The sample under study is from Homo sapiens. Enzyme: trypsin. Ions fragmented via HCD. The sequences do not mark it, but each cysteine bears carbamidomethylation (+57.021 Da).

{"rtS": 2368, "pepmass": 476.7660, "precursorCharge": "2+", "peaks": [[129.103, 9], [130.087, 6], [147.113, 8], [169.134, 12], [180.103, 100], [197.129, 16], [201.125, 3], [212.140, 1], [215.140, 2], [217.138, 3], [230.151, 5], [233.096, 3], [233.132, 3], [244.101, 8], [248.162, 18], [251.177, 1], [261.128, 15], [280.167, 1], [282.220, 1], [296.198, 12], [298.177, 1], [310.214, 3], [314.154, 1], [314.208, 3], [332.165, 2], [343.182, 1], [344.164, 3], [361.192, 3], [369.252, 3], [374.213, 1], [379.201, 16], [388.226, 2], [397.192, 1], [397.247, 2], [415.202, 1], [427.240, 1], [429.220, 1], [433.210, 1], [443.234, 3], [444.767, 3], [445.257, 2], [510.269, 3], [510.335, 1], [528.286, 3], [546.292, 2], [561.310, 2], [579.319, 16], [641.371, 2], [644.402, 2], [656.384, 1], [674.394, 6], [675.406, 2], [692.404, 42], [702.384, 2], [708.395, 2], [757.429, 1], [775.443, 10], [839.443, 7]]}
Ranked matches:
#1 LM[+15.9949]LTVMTK	near certain, 99%
Formula: C41H77N9O12S2 | Calculated mass: 951.5133 Da | Precursor mass error: +4.3 ppm | Explained intensity: 54% | Backbone bonds with an ion: 6 of 7 | Source protein: Fanconi anemia group E protein (FANCE, Q9HB96) | Position in protein: 492-499 | Organism: Homo sapiens | Measured neutral mass: 951.517 Da | Residues the ladder does not order: T4-V5
Fragment annotation: 692.404: y6, 248.162: y2, 379.201: y3, 579.319: y5, 197.129: b2-CH4SO, 261.128: b2, 296.198: internal LTV-H2O, 775.443: y7-CH4SO, 129.103: y1-H2O, 147.113: y1, 839.443: y7, 674.394: y6-H2O, 130.087: y1-NH3, 230.151: y2-H2O, 444.767: parent-CH4SO(2+), 310.214: b3-CH4SO, 314.208: internal LTV, 361.192: y3-H2O, 233.132: a2, 332.165: internal TVM, 561.310: y5-H2O, 641.371: b6-CH4SO, 374.213: b3, 314.154: internal TVM-H2O, 510.335: b5-CH4SO